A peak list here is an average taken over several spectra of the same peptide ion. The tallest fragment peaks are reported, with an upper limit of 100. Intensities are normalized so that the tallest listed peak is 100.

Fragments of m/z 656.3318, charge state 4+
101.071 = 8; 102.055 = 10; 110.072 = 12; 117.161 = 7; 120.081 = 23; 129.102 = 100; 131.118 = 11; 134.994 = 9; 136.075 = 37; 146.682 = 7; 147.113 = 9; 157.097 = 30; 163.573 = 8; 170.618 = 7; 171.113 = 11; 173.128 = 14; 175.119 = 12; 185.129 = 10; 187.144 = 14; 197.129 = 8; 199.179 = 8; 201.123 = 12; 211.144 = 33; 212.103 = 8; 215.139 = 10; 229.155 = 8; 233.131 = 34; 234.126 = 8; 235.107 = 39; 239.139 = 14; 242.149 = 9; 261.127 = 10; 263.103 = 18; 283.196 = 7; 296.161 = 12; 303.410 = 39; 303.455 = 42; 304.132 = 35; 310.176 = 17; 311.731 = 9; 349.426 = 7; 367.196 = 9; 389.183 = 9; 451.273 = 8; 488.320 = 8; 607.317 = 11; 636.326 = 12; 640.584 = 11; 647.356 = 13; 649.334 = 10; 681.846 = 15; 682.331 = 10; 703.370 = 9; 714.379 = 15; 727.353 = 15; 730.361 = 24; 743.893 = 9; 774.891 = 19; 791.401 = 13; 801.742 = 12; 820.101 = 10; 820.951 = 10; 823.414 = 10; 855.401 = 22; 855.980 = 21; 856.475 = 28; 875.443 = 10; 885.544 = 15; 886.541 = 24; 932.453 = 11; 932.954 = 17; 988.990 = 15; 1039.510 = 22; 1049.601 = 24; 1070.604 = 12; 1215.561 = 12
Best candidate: GVM[Oxidation]LQTLDSLWKEHLAAM[Oxidation]DYLR
Confidence: 90%
Modifications: oxidation on M3 and oxidation on M18
Share of listed intensity explained: 34%
Bonds covered: 10 of 21
Peak identities:
| m/z | ion |
|---|---|
| 129.102 | a(2) |
| 136.075 | immonium Y |
| 304.132 | b(3) |
| 157.097 | b(2) |
| 1039.510 | y(17)++ |
| 855.401 | y(7) |
| 774.891 | y(12)++ |
| 932.954 | y(15)++ iso1 |
| 988.990 | y(16)++ |
| 681.846 | y(11)++ |
| 791.401 | y(7)-CH4SO |
| 175.119 | y(1) |
| 110.072 | immonium H |
| 932.453 | y(15)++ |
| 875.443 | b(15)-H2O++ |
| 649.334 | y(5)-CH4SO |
| 102.055 | immonium E |
| 389.183 | int. M[Oxidation]LQ |
| 451.273 | y(3) |
| 101.071 | immonium Q |

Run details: The material is from Escherichia coli. The technique used to fragment the peptides was HCD.